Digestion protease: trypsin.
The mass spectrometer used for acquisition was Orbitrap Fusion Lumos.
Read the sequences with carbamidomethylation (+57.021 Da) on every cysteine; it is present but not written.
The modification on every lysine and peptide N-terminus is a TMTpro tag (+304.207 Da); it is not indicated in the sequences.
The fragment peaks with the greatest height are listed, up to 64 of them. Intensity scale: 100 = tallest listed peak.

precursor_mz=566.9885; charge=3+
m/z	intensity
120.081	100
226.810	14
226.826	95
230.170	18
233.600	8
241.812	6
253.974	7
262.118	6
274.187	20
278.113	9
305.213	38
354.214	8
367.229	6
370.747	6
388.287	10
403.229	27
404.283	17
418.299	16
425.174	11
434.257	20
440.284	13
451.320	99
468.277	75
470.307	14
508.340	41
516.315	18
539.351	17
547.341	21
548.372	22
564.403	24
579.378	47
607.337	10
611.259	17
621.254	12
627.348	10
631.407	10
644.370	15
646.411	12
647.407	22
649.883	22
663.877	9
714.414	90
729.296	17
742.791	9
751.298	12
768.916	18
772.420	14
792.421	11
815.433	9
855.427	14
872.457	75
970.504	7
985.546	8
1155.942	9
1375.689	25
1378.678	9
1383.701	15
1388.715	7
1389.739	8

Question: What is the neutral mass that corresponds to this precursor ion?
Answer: The neutral mass is 1697.944 Da, from (m/z − 1.00728) × 3.

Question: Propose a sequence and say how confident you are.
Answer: YVFLGGNQLEVR, almost certain, 99%

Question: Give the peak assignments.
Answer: [(120.081, "F immonium"), (274.187, "y2"), (305.213, "intact tag"), (403.229, "y3"), (440.284, "a1"), (468.277, "b1"), (516.315, "y4"), (539.351, "a2"), (607.337, "y11-18^2+"), (627.348, "y5-17"), (644.370, "y5"), (714.414, "b3"), (815.433, "y7"), (855.427, "y8-17"), (872.457, "y8"), (985.546, "y9")]

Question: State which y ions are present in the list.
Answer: y2, y3, y4, y5, y7, y8 and y9.

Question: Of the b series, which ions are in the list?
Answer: b1 and b3.

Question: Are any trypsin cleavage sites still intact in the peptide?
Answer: No, none.